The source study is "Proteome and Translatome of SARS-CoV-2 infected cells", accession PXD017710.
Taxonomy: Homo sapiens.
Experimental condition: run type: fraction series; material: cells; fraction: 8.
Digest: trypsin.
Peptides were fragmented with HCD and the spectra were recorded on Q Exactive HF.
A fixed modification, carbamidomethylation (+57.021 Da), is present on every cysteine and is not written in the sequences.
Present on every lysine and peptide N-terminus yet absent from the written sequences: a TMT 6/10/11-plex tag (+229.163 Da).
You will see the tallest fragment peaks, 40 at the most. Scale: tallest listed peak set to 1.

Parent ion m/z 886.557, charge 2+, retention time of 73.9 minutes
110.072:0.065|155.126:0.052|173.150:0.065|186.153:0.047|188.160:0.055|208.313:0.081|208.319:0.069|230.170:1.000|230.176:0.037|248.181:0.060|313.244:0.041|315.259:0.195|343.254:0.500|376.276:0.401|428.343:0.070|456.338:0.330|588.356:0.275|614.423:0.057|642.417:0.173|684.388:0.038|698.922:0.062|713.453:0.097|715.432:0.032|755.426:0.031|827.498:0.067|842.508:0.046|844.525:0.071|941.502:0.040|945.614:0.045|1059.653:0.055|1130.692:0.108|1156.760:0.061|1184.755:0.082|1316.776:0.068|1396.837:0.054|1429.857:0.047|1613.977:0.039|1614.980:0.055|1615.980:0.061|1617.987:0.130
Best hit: LLWANKPDK - 0.99
Calculated mass: 1771.0965 Da
Intensity explained: 79%
Taxon: Homo sapiens
Annotation:
110.072:0.065 = ?|155.126:0.052 = ?|173.150:0.065 = ?|186.153:0.047 = ?|188.160:0.055 = ?|208.313:0.081 = ?|208.319:0.069 = ?|230.170:1.000 = cleaved tag|230.176:0.037 = ?|248.181:0.060 = ?|313.244:0.041 = ?|315.259:0.195 = a1|343.254:0.500 = b1|376.276:0.401 = y1|428.343:0.070 = a2|456.338:0.330 = b2|588.356:0.275 = y3|614.423:0.057 = a3|642.417:0.173 = b3|684.388:0.038 = internal-NKPD|698.922:0.062 = b8^2|713.453:0.097 = b4|715.432:0.032 = y8^2|755.426:0.031 = ?|827.498:0.067 = b5|842.508:0.046 = ?|844.525:0.071 = ?|941.502:0.040 = ?|945.614:0.045 = y4|1059.653:0.055 = y5|1130.692:0.108 = y6|1156.760:0.061 = a6|1184.755:0.082 = b6|1316.776:0.068 = y7|1396.837:0.054 = b8|1429.857:0.047 = y8|1613.977:0.039 = ?|1614.980:0.055 = ?|1615.980:0.061 = ?|1617.987:0.130 = ?